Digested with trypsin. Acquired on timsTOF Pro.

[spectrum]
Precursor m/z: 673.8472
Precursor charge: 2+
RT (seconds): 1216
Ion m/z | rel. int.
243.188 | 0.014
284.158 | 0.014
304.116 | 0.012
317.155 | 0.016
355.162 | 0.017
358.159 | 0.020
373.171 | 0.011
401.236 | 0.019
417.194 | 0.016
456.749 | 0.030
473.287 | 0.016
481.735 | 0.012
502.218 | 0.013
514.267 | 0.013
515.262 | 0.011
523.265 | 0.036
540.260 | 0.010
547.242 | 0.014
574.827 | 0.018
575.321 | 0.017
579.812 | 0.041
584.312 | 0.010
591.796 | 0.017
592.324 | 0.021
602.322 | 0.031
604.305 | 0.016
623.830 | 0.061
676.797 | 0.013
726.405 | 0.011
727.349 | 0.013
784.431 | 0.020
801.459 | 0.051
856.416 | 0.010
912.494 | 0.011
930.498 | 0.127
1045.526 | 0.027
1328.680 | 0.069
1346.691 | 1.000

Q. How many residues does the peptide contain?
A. Residues: 12.

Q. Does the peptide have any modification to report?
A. No, none to report.

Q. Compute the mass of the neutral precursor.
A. (m/z − 1.00728) × 2 = 1345.680 Da.

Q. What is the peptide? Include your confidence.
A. {"TSLDEKAENALR": "very strong"}

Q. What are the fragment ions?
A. {"1346.691": "precursor+", "930.498": "y8+", "801.459": "y7+", "579.812": "y10++", "523.265": "y9++", "602.322": "y5+", "456.749": "y8-H2O++", "1045.526": "y9+", "784.431": "y7-NH3+", "358.159": "int(LDE)", "401.236": "y7++", "355.162": "int(DEK-H2O)", "417.194": "b4+", "473.287": "y4+", "284.158": "b3-H2O+", "514.267": "y9-H2O++", "727.349": "b7-H2O+", "912.494": "y8-H2O+", "373.171": "int(DEK)", "584.312": "y5-H2O+", "856.416": "b8-H2O+"}

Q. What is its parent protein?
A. DUF1269 domain-containing protein (BruAb2_0845, Q577E7), residues 144 to 155.

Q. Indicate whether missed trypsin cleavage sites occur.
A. Uncut after K6; total 1.

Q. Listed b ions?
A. b4.